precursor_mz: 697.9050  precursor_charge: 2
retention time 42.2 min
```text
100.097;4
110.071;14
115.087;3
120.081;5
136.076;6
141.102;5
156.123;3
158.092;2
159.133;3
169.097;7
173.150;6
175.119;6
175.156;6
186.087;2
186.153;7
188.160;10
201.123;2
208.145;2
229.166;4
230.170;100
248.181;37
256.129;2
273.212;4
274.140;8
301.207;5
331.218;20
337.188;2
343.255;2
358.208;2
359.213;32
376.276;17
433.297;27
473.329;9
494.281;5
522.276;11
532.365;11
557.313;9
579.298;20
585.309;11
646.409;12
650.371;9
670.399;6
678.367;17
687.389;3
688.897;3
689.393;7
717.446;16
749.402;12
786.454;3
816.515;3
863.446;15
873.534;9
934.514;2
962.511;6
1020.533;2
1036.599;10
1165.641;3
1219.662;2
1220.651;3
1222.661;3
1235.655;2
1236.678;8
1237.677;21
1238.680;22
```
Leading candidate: (tmt)-EYGVANVGK(tmt), probability 99%
Measured neutral mass: 1393.795 Da
Order not fixed by the main ion series: none
Annotation: 376.276 = y1, 433.297 = y2, 532.365 = y3, 646.409 = y4, 717.446 = y5, 816.515 = y6, 873.534 = y7, 1036.599 = y8, 359.213 = b1, 522.276 = b2, 579.298 = b3, 678.367 = b4, 749.402 = b5, 863.446 = b6, 962.511 = b7, 331.218 = a1, 494.281 = a2, 650.371 = a4, 934.514 = a7, 688.897 = parent-H2O++, 689.393 = parent-NH3++, 158.092 = int AN-CO, 186.087 = int AN, 136.076 = immonium Y, 230.170 = whole tag

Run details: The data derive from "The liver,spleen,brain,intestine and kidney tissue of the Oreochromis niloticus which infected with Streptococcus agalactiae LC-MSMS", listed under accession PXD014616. Species sampled: Oreochromis niloticus niloticus. Conditions of this sample: fraction: 10. Protein digestion was performed with trypsin. Instrument and fragmentation method: Q Exactive, HCD.